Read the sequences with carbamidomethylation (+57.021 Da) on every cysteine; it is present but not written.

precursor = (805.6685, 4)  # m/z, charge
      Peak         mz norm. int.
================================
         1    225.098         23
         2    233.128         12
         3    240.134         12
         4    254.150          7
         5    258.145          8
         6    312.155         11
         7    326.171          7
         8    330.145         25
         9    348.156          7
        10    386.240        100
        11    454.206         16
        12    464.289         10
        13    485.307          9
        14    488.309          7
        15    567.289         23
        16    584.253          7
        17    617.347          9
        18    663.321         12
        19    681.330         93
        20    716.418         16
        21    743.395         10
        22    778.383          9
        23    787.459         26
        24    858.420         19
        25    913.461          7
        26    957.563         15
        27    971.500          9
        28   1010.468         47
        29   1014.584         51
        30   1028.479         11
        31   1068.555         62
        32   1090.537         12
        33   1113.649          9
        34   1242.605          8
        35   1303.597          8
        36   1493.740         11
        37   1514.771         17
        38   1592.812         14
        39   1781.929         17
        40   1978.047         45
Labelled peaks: 386.240 -> y4, 485.307 -> y5 +V, 743.395 -> y7 +EE, 858.420 -> y8 +D, 971.500 -> y9 +L, 1068.555 -> y10 +P, 1514.771 -> y14, 1781.929 -> y17 +GPL, 1978.047 -> y19 +PV, 225.098 -> b2 +SH, 454.206 -> b4 +TQ, 567.289 -> b5 +I, 681.330 -> b6 +N, 778.383 -> b7 +P, 1028.479 -> b9 +YS, 1242.605 -> b11 +IT, 1592.812 -> b15, 663.321 -> b6-18, 1010.468 -> b9-18, 240.134 -> internal-PAA, 254.150 -> internal-PVG, 326.171 -> internal-PLD, 330.145 -> internal-PYS-18, 348.156 -> internal-PYS, 464.289 -> internal-PVGPL, 584.253 -> internal-PLDEE
ID: SHTQINPYSITPVGPLPDVLPLDEEVPAAK with a sodium ion in place of a proton (+21.982 Da); the site is not settled [0.90]

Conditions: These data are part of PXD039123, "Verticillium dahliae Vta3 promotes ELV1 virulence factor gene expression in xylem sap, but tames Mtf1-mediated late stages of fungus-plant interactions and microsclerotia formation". The analysed material came from Verticillium dahliae JR2. Sample details: strain: JR2; material: mycelium; medium: potato dextrose medium; time: 5 days growth; extract: GFP-Trap pull-down eluate. Peptides were generated by digestion with trypsin. Data were collected on Q Exactive HF. The software merged each recognised isotope cluster into one peak at charge 1.